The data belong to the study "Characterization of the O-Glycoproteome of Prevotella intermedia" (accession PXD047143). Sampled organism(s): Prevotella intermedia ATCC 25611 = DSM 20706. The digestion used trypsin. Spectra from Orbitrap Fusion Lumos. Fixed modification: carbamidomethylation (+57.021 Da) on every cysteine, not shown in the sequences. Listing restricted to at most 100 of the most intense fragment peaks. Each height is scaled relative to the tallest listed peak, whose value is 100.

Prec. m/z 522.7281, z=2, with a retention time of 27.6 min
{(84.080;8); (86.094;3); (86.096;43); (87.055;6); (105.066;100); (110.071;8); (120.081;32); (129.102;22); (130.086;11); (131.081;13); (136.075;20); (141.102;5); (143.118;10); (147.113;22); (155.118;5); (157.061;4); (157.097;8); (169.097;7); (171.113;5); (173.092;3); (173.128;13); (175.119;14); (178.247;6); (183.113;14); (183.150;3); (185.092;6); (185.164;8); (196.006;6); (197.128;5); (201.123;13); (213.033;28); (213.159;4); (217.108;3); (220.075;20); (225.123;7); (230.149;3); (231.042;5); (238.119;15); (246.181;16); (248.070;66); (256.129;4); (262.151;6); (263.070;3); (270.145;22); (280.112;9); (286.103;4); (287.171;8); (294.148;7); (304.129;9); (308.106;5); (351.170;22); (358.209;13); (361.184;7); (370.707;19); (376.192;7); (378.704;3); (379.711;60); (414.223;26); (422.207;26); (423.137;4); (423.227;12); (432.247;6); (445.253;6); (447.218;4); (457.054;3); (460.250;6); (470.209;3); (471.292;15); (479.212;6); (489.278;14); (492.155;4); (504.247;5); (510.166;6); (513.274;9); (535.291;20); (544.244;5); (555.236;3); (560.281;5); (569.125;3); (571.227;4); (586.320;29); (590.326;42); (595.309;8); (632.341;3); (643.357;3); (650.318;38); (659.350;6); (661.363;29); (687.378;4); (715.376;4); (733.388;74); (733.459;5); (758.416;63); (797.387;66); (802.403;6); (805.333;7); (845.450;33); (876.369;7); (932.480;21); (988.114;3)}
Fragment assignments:
| m/z | ion |
|---|---|
| 147.113 | y1 +K |
| 294.148 | y2 +M(ox) |
| 351.170 | y3 +G |
| 422.207 | y4 +A |
| 535.291 | y5 +L |
| 650.318 | y6 +D |
| 797.387 | y7 +F |
| 479.212 | y8^2 +C |
| 248.070 | b2 +SC |
| 510.166 | b4 +FD |
| 129.102 | y1-H2O |
| 130.086 | y1-NH3 |
| 230.149 | y2-CH4SO |
| 287.171 | y3-CH4SO |
| 358.209 | y4-CH4SO |
| 471.292 | y5-CH4SO |
| 586.320 | y6-CH4SO |
| 733.388 | y7-CH4SO |
| 470.209 | y8-H2O^2 |
| 492.155 | b4-H2O |
| 220.075 | a2 |
| 423.137 | int(CFD) |
| 84.080 | imm K-NH3 |
| 86.096 | imm L/I |
| 120.081 | imm F |
Call: SCFDLAGM(ox)K - 0.99
PTMs: oxidation on M8
Formula: C43H69N11O15S2
Matched intensity: 39%
Bonds covered: 8 of 8
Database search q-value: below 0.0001
Observed mass: 1043.442 Da
Order not fixed by the main ion series: none
Further peaks fit a co-eluting peptide: LSSPATLNSR (2+), giving y1 175.119, b2 201.123, y2 262.151, y3 376.192, y4 489.278, y5 590.326, y6 661.363, y7 758.416, y8 845.450, y9 932.480